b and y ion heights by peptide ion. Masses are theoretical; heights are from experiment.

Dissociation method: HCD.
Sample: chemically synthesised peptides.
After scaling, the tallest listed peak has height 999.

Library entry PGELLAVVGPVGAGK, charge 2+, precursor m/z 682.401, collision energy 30
147.113	60	y1
155.081	217	b2
204.134	117	y2
275.171	65	y3
284.124	945	b3
332.193	273	y4
397.208	999	b4
431.261	12	y5
510.292	491	b5
528.314	244	y6
581.329	475	b6
585.336	911	y7
680.398	347	b7
684.404	798	y8
779.466	149	b8
783.472	590	y9
836.488	56	b9
854.509	990	y10
967.594	465	y11
1032.609	14	b11
1080.678	114	y12
1089.630	12	b12
1160.667	12	b13
1209.720	42	y13
1266.742	93	y14

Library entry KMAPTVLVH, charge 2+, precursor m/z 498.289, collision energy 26
156.077	999	y1
255.145	79	y2
260.143	30	b2
331.180	67	b3
333.203	24	y6^2
368.229	47	y3
568.345	36	y5
665.398	244	y6
736.435	325	y7
741.433	55	b7
840.501	254	b8
867.476	197	y8

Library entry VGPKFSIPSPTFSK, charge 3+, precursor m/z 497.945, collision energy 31
147.113	55	y1
157.097	282	b2
234.145	72	y2
254.150	17	b3
290.160	174	y5^2
308.676	37	b6^2
333.676	6	y6^2
381.213	155	y3
382.203	728	y7^2
413.745	8	b8^2
482.261	98	y4
529.313	63	b5
579.314	999	y5
616.345	800	b6
666.346	421	y6
696.880	17	y13^2
729.429	674	b7
763.398	785	y7
913.514	17	b9
1110.583	7	y10

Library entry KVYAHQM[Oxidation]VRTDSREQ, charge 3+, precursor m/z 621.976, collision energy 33
147.076	429	y1
228.171	120	b2
462.271	111	b4
519.252	419	y4
633.299	174	y10^2
701.828	198	y11^2
737.347	352	y12^2
818.878	999	y13^2
868.413	433	y14^2